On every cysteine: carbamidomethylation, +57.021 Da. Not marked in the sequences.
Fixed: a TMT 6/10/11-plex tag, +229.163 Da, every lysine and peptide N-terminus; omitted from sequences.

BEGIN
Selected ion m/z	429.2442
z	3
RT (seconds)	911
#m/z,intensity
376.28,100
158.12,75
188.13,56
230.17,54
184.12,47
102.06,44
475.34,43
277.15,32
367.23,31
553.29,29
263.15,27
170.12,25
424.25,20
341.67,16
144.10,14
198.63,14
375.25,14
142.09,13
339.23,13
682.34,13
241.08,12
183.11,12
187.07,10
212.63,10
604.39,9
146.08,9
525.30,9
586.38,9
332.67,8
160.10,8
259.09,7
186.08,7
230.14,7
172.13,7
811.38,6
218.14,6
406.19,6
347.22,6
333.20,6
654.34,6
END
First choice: HGEEQ[+0.9840]VK
Certainty: 0.99
Calculated mass: 1284.7080 Da | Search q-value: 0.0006 | Source protein: Phosphoglycerate mutase 2 (Pgam2, O70250) | Observed mass: 1284.711 Da | Order not fixed by the main ion series: none
Peak labels:
imm E	102.06
b(1)++	184.12
internal-GE	187.07
b(2)++	212.63
whole tag	230.17
internal-EE-H2O	241.08
internal-EE	259.09
b(3)++	277.15
b(4)-H2O++	332.67
a(1)	339.23
b(4)++	341.67
b(1)	367.23
y(1)	376.28
b(5)++	406.19
b(2)	424.25
y(2)	475.34
a(3)	525.30
b(3)	553.29
y(3)-H2O	586.38
y(3)	604.39
a(4)	654.34
b(4)	682.34
b(5)	811.38

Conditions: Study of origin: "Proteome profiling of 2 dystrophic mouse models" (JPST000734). Sample from Mus musculus. Recorded for this sample: strain: C57BL/6 background; material: tibialis anterior muscle; health: mixed: healthy and Duchenne muscular dystrophy models; time: 16 weeks of age; multiplexed genotypes: wild type, mdx, mdx52 (3 mice each); fraction: IEF fraction 66. Proteins were subjected to digestion with trypsin. The spectra come from Q Exactive, and fragmentation was by HCD.